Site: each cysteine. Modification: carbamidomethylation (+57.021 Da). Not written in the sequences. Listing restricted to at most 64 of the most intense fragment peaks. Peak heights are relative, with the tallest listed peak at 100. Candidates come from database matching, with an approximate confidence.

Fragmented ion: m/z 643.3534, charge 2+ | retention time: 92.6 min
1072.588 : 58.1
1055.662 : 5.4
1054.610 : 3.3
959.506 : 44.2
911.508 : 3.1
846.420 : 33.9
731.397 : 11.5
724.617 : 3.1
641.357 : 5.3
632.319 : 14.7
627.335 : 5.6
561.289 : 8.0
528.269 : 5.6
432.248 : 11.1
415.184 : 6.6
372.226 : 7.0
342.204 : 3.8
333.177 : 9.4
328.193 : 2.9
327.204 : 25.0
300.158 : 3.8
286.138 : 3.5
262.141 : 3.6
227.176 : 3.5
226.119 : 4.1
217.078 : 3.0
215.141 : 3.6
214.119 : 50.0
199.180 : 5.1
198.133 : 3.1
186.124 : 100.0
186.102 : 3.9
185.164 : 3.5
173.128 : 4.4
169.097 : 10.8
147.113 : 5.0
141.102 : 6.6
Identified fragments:
y1	147.113
y2	262.141
y3	333.177
y4	432.248
y5	561.289
y6	632.319
y7	731.397
y8	846.420
y9	959.506
y10	1072.588
b2	214.119
b3	327.204
a2	186.124
internal LL-CO	199.180
internal LL	227.176
internal DVA	286.138
internal VAE	300.158
internal LLD	342.204
internal DVAE	415.184
Call: NVLLDVAEVADK 99%
PTMs: none
Chemical formula: C56H96N14O20
Calculated mass: 1284.6925 Da
Precursor error: -0.2 ppm
Explained intensity: 83%
Bond coverage: 10 of 11
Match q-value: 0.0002
Protein's organism: Ramazzottius varieornatus
Neutral mass: 1284.692 Da
Stretches of unproven order: N1-V2

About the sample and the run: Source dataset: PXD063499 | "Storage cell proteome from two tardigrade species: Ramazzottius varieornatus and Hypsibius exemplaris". Species listed for the study: Ramazzottius varieornatus and Hypsibius exemplaris. The sample: material: storage cells; treatment: starved 48 h. Digestion enzyme: trypsin. The spectra come from Orbitrap Exploris 480, and fragmentation was by HCD.